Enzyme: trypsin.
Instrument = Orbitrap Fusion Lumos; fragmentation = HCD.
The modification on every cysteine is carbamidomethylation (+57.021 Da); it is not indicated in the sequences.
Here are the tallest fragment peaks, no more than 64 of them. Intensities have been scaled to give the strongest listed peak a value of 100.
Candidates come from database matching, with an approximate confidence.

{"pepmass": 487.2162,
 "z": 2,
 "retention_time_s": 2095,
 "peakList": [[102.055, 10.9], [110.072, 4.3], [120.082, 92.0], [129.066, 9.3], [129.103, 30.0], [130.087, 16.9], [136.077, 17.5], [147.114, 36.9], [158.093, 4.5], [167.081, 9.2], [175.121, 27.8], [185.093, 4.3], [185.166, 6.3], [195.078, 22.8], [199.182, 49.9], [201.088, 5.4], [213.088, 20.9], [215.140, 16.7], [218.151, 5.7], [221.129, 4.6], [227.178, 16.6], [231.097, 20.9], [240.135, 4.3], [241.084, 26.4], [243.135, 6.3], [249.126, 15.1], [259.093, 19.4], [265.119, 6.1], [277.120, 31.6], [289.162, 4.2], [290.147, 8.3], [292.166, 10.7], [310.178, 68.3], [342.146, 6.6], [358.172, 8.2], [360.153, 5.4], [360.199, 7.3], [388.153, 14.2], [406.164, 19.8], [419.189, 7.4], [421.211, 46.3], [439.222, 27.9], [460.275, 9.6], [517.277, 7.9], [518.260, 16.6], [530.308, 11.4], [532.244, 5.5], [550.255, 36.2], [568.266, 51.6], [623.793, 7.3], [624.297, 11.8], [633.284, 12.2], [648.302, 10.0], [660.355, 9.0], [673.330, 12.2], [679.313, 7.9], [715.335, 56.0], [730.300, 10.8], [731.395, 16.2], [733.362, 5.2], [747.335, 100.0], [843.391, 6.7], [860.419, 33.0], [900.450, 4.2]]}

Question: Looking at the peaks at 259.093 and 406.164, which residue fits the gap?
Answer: Observed difference: 147.071. Matching residue: phenylalanine (F). Residue mass: 147.068.

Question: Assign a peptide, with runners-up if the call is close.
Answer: EEFEEYK (99%)

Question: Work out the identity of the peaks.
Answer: 102.055 [a1], 120.082 [Imm-F], 129.103 [y1-H2O], 130.087 [y1-NH3], 136.077 [Imm-Y], 147.114 [y1], 231.097 [a2], 241.084 [b2-H2O], 249.126 [internal EF-CO], 259.093 [b2], 277.120 [internal EF], 292.166 [y2-H2O], 310.178 [y2], 358.172 [y5++], 388.153 [b3-H2O], 406.164 [b3], 421.211 [y3-H2O], 439.222 [y3], 550.255 [y4-H2O], 568.266 [y4], 715.335 [y5]

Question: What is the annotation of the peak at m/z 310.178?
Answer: The peak at m/z 310.178 comes from y2, that is, the last 2 residues (YK), charge 1+.

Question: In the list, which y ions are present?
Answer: y1, y2, y3, y4 and y5.